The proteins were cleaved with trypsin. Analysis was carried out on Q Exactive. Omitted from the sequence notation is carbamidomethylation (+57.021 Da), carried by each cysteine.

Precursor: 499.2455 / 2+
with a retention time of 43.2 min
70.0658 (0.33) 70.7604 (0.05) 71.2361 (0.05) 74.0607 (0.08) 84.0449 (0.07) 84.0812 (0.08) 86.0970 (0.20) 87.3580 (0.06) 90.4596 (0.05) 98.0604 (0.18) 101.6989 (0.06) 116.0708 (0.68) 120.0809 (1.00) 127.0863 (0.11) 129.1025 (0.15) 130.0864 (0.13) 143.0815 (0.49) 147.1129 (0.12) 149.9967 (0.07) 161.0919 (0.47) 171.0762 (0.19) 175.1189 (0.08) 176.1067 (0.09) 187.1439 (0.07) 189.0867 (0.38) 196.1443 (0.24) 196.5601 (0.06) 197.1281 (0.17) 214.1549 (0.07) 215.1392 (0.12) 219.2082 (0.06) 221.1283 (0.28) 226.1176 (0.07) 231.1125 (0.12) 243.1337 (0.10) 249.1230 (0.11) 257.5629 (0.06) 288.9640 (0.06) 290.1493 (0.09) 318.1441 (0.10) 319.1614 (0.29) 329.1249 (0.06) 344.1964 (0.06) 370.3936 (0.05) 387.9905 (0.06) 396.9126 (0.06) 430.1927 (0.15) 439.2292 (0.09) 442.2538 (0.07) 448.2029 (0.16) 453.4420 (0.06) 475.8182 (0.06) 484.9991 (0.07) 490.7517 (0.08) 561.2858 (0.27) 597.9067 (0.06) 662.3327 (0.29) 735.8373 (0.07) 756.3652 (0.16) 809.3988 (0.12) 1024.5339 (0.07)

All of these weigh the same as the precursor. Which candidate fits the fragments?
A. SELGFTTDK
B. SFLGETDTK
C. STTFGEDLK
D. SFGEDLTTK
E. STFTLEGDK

It is E, STFTLEGDK. b and y ions that find a matching peak: 1 for A, 1 for B, 4 for C, 1 for D and 7 for E.

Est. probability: 99%
Interpreted peaks: y1 (147.11) | y3 (319.16) | y4 (448.20) | y5 (561.29) | y6 (662.33) | y7 (809.40) | b2 (189.09) | y1-H2O (129.10) | y1-NH3 (130.09) | y4-H2O (430.19) | b2-H2O (171.08) | b3-H2O (318.14) | a2 (161.09) | int(TL-CO) (187.14) | int(TL-H2O) (197.13) | int(TL) (215.14) | int(TF-CO) (221.13) | int(TF-H2O) (231.11) | int(LE) (243.13) | int(TF) (249.12) | Imm-T (74.06) | Imm-E-H2O (84.04) | Imm-K-NH3 (84.08) | Imm-L/I (86.10) | Imm-F (120.08)